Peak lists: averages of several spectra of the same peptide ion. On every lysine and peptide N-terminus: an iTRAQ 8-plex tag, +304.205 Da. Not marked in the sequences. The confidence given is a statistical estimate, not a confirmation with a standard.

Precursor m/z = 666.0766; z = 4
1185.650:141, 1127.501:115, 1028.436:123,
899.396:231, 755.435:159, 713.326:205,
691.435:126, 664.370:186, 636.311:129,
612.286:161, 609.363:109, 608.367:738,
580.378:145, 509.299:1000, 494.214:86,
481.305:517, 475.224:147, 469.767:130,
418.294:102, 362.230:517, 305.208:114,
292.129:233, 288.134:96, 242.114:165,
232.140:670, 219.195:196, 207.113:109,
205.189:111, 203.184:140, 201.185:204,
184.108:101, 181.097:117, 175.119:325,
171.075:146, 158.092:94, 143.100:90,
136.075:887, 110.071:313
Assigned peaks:
ion	m/z
immonium H	110.071
immonium Y	136.075
y1-NH3	158.092
y1	175.119
y2	232.140
YQ internal	292.129
whole tag	305.208
b1	362.230
y4	475.224
a2	481.305
b2	509.299
a3	580.378
b3	608.367
b3 13C	609.363
y5	612.286
y6	713.326
b4	755.435
y8	899.396
y9	1028.436
y10	1127.501
Putative peptide: GFVFGTATSAYQVEGETHQDGR
Assignment confidence: 0.99
Monoisotopic mass: 2660.2774 Da
Explained intensity: 74%
Cleavages seen: 12 of 21
Source protein: Beta-glucosidase 44 (BGLU44, Q9LV33)
Residues: 47-68

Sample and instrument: In terms of species, the sample is from Arabidopsis thaliana. Precursor fragmentation: HCD.